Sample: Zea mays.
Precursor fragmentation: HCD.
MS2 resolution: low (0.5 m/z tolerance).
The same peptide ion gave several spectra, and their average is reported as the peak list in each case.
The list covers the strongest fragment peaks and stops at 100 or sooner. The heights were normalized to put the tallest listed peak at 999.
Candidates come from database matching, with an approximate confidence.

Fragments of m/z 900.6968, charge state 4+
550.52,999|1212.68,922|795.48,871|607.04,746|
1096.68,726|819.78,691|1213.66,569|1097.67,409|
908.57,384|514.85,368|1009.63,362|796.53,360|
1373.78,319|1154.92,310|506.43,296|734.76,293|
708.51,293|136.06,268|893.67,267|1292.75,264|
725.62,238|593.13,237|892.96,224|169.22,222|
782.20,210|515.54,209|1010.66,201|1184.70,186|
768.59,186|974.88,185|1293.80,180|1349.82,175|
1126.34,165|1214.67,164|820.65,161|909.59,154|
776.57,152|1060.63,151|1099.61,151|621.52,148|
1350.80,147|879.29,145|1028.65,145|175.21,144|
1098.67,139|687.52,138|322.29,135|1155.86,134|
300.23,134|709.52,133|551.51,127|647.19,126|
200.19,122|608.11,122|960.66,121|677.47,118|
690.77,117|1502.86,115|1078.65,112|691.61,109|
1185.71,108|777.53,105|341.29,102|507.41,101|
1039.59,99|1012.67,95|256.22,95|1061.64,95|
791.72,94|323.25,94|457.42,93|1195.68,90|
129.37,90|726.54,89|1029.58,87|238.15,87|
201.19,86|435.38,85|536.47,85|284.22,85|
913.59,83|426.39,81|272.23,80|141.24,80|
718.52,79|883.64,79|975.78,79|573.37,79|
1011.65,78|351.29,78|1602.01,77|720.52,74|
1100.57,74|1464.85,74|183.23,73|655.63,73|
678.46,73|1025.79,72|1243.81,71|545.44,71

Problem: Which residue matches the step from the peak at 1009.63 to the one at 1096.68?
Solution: The two peaks differ by 87.05; this matches serine (S), residue mass 87.03.

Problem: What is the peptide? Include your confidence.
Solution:
1. VREYEVHDAIPASIGFYTSDGPVSTLSSDALFR (prob. 0.99)

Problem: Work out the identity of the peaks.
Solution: 550.52 (b9++); 1212.68 (b10); 795.48 (y7); 607.04 (b10++); 1096.68 (y10); 819.78 (b15++); 1213.66 (b10 M+1); 1097.67 (y10 M+1); 908.57 (y8); 514.85 (b8++); 1009.63 (y9); 796.53 (y7 M+1); 1154.92 (b21++); 506.43 (y4); 708.51 (y6); 136.06 (immonium Y); 1292.75 (y12); 892.96 (b16++); 1184.70 (a10); 974.88 (b17++); 1293.80 (y12 M+1); 1349.82 (y13); 1126.34 (b20++); 909.59 (y8 M+1); 776.57 (b6 or y15++); 1099.61 (b9); 621.52 (y5); 1350.80 (y13 M+1); 1028.65 (b8); 175.21 (y1); 322.29 (y2); 709.52 (y6 M+1); 677.47 (b5); 1078.65 (y10-H2O); 507.41 (y4 M+1); 256.22 (b2); 457.42 (b7++); 1195.68 (y11); 1029.58 (b8 M+1); 435.38 (y3); 913.59 (b7); 1100.57 (b9 M+1); 1464.85 (y14); 655.63 (b11++); 1243.81 (b23-H2O++)

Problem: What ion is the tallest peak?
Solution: m/z 550.52 is identified as b9++, representing the first 9 residues (VREYEVHDA), charge 2+.

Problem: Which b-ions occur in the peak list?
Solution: b2, b5, b7, b8, b9, b10, b11, b15, b16, b17, b20 and b21.